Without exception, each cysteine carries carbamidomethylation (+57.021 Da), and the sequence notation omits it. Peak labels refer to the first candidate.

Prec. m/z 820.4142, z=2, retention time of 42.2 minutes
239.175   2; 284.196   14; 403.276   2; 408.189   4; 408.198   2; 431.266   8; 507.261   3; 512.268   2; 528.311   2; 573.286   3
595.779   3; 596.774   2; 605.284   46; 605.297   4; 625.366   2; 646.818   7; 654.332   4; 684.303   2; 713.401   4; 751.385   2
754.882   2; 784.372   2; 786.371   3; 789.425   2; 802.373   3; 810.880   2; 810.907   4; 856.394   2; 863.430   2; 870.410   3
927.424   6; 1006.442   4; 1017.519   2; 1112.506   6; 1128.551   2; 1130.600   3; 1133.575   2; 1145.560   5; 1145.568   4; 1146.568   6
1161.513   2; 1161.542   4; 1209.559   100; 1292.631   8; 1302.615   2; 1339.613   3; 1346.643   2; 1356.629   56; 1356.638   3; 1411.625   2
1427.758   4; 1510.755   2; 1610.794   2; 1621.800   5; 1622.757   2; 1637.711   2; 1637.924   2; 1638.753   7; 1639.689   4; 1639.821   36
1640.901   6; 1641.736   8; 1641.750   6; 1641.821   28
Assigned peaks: 408.189 (y(4)), 507.261 (y(5) +V), 654.332 (y(6) +F), 870.410 (y(8) +SQ[Deamidated]), 927.424 (y(9) +G), 1112.506 (y(11) +GQ), 1209.559 (y(12) +P), 605.284 (y(12)^2), 1356.629 (y(13) +F), 284.196 (b(3) +ALV), 431.266 (b(4) +F), 528.311 (b(5) +P), 713.401 (b(7) +GQ), 1133.575 (b(11)), 863.430 (y(9)-CH4SO), 1145.560 (y(12)-CH4SO), 573.286 (y(12)-CH4SO^2), 596.774 (y(12)-NH3^2), 1292.631 (y(13)-CH4SO), 1339.613 (y(13)-NH3), 1639.821 (prec), 1146.568 (y(12)-CH4SO 13C)
Plausible peptides:
#1 ALVFPGQGSQ[Deamidated]FVGM[Oxidation]GK: strong, 95%
Modified residues: deamidation on Q10 and oxidation on M14 | Molecular formula: C74H114N18O22S | Matched intensity: 67% | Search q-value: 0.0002 | Precursor neutral mass: 1638.814 Da

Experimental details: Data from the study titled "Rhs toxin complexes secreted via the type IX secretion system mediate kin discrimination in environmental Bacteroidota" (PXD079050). The sample was obtained from Chryseobacterium nematophagum. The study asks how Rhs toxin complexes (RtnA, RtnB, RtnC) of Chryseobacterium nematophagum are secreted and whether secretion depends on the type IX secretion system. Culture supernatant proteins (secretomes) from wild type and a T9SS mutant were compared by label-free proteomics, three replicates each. The sample: material: culture supernatant (secreted proteins); time: overnight culture; extract: TCA precipitation. The digestion used trypsin. The experiment used timsTOF HT as its mass spectrometer.